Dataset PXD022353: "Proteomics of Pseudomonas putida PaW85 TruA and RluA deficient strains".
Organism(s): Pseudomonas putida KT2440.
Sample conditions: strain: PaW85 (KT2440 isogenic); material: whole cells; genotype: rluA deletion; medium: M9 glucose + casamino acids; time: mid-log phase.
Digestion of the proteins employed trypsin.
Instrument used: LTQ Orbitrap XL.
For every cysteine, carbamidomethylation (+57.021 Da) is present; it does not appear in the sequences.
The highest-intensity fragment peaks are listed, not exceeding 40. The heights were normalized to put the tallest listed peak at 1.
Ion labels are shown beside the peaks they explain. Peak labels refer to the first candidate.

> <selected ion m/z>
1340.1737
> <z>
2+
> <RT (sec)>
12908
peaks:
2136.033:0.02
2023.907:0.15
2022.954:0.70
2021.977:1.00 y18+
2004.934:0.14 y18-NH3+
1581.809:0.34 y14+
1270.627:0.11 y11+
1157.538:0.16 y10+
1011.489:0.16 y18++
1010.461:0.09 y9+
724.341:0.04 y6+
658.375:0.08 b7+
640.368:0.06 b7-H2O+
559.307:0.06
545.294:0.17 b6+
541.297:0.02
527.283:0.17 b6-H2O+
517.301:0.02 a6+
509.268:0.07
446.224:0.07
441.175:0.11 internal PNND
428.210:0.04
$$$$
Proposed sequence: VASSSLIPNNDPTLLFTNAGMNQFK 0.90
PTMs: none | Formula: C118H187N31O38S | Explained intensity: 70% | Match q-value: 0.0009 | From protein: Alanine--tRNA ligase (alaS, Q88EI8) | Protein positions: 22-46 | Neutral mass: 2678.333 Da